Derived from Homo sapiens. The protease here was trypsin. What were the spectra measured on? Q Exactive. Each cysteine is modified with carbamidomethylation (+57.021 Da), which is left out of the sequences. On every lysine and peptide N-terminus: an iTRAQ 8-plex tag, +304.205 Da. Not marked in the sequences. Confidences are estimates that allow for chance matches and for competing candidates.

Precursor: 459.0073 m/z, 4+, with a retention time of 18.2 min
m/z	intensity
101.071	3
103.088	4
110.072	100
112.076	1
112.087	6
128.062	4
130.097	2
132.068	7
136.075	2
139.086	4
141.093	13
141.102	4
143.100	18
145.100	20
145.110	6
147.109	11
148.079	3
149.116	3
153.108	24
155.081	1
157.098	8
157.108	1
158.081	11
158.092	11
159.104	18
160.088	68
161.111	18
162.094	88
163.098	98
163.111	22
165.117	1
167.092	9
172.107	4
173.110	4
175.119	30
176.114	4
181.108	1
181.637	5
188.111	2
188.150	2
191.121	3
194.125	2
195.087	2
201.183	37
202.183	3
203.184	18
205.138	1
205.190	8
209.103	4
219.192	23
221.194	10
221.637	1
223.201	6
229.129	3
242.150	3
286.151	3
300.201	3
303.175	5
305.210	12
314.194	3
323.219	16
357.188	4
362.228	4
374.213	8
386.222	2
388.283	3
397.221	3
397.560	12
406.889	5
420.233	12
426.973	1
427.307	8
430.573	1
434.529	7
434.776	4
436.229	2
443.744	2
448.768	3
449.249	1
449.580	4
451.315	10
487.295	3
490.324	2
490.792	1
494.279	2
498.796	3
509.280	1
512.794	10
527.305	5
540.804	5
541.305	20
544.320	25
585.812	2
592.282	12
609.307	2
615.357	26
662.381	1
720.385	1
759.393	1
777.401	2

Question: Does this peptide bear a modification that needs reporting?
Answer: Yes, the peptide is modified: deamidation on N1.

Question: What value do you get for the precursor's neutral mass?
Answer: Applying (m/z − 1.00728) × 4 yields 1832.000 Da.

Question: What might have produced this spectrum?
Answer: N(deam)GDKGHAGLAGAR - secure, 99%

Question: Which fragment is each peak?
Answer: 110.072 is H immonium, 175.119 is y1+, 615.357 is y7+, 544.320 is y6+, 541.305 is b5++, 305.210 is intact tag, 420.233 is b1+, 592.282 is b3+, 158.092 is y1-NH3+, 512.794 is b4++, 374.213 is y4+, 112.087 is R-NH3 immonium, 303.175 is y3+, 406.889 is b6+++, 449.580 is b8+++, 357.188 is y4-NH3+, 286.151 is y3-NH3+, 242.150 is internal AGL, 487.295 is y5+, 229.129 is y2-NH3+, 157.108 is y1-H2O+, 430.573 is b7+++